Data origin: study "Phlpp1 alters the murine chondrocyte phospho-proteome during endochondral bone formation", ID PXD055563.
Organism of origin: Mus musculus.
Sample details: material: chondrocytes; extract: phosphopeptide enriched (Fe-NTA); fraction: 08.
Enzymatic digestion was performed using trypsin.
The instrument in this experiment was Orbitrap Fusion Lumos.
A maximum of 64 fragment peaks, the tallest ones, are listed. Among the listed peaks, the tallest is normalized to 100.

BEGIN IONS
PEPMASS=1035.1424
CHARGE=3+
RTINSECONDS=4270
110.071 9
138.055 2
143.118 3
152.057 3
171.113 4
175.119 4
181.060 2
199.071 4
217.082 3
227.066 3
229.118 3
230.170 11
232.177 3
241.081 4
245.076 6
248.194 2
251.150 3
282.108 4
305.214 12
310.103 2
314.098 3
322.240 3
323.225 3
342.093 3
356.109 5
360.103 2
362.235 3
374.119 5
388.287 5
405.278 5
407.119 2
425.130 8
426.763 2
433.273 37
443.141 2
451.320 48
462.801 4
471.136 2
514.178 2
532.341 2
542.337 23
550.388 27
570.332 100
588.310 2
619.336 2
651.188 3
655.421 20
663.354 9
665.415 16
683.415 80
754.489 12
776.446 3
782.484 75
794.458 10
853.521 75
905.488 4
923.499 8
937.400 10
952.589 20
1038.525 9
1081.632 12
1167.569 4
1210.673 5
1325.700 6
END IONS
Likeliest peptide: (+304.21)-QHLVAVEEDAES(+79.97)EDEDEEDVK(+304.21) (prob. 99%)
PTMs: a TMTpro tag on the N-terminus, phosphorylation on S12 and a TMTpro tag on K21
Chemical formula: C114[13C]14H202N27[15N]4O55P
Matched intensity: 87%
Bonds covered: 16 of 20
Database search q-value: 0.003
Source protein: Nucleophosmin (Npm1, Q61937)
Position in protein: 114-134
Organism: Mus musculus
Stretches of unproven order: A10-D14
Explained peaks: {"y1": 451.320, "y2": 550.388, "y3": 665.415, "y4": 794.458, "y5": 923.499, "y6": 1038.525, "y7": 1167.569, "b1": 433.273, "b2": 570.332, "b3": 683.415, "b4": 782.484, "b5": 853.521, "b6": 952.589, "b7": 1081.632, "b8": 1210.673, "b9": 1325.700, "b9^2": 663.354, "y4-H2O": 776.446, "y5-H2O": 905.488, "a1": 405.278, "a2": 542.337, "a3": 655.421, "a4": 754.489, "internal-VA-CO": 143.118, "internal-VA": 171.113, "internal-ED-CO": 217.082, "internal-ED-H2O": 227.066, "internal-VE": 229.118, "internal-ED": 245.076, "internal-HL": 251.150, "internal-DED-H2O": 342.093, "internal-EED-H2O": 356.109, "internal-DED": 360.103, "internal-EED": 374.119, "Imm-H": 110.071, "cleaved tag": 305.214}